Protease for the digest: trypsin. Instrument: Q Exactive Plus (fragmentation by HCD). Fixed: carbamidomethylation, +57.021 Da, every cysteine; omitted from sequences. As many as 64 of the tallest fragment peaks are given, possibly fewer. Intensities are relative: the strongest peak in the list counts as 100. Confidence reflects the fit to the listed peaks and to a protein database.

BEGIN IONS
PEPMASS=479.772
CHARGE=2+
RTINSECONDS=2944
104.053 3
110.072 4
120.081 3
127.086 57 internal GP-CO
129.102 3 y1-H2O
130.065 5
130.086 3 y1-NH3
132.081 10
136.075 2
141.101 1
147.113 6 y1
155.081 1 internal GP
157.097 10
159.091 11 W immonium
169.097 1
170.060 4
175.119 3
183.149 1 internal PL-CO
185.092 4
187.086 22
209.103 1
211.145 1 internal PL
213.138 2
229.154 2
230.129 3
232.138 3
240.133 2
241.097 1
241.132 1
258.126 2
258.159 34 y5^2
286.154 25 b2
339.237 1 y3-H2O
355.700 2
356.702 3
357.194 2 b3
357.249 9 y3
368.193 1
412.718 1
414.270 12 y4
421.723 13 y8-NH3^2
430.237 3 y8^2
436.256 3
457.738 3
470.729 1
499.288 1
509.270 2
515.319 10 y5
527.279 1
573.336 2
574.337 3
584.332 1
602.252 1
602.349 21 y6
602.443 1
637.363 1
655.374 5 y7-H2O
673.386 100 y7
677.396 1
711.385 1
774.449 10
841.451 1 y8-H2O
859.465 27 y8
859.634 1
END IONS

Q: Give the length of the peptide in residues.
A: 9 residues.

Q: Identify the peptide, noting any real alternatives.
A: VWASTGPLK (0.99)

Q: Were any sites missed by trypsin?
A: There are none.

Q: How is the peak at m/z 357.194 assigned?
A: The peak at m/z 357.194 is the ion b3, which here means the first 3 residues (VWA), charge 1+.

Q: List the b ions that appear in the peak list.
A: b2 and b3.

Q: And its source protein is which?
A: Uncharacterized protein (Mp_3g13600, A0AAF6B0G2), residues 107 to 115; number of other genes with the same peptide: 1.